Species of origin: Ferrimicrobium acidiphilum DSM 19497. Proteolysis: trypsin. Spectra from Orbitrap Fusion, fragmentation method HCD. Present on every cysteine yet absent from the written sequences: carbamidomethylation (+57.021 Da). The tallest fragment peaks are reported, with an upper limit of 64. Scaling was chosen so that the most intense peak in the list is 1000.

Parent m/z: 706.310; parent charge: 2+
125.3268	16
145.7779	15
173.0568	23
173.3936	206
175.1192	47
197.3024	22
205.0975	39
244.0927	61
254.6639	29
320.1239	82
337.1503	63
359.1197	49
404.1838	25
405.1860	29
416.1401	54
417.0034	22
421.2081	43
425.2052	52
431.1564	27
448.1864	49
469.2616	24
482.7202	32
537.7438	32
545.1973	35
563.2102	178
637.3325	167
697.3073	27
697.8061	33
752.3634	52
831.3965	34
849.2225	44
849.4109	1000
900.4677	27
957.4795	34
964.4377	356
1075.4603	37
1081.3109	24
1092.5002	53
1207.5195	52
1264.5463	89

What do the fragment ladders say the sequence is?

The precursor, m/z 706.310 with charge state 2+, has neutral mass 1410.605 Da.

y ladder, read from the C-terminal end, beginning with water plus a proton (19.018):
y1 175.1192: +156.1014 = R
y(n) 637.3325: +462.2133 = a gap that this step does not resolve
y(n) 752.3634: +115.0309 = D
y(n) 849.4109: +97.0475 = P
y(n) 964.4377: +115.0268 = D
y(n) 1092.5002: +128.0625 = Q
y(n) 1207.5195: +115.0193 = D
y(n) 1264.5463: +57.0268 = G
Taking the last y ion from MH+ leaves 147.07 = F

b-ion ladder, read starting at the N-terminus, from a single proton (1.007):
b2 205.0975: +204.0902 = maybe F + G; order not shown
b3 320.1239: +115.0264 = D
b4 448.1864: +128.0625 = Q
b5 563.2102: +115.0238 = D

What the steps support is FGDQDPD(462.2133 Da)R; they leave the rest open.

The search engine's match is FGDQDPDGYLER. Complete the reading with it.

462.2133 = GYLE (calculated 462.211)
Whole peptide: calculated 1410.605 Da, measured 1410.605.

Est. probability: 99%
Peaks accounted for:
175.12  y1
637.33  y5
752.36  y6
849.41  y7
425.21  y7^2
964.44  y8
482.72  y8^2
1092.50  y9
1207.52  y10
1264.55  y11
205.10  b2
320.12  b3
448.19  b4
563.21  b5
831.40  y7-18
1075.46  y9-17
537.74  y9-18^2
431.16  b4-17
545.20  b5-18
697.31  prec-18^2
697.81  prec-17^2
173.06  internal-GD
244.09  internal-DQ
359.12  internal-DQD
416.14  internal-GDQD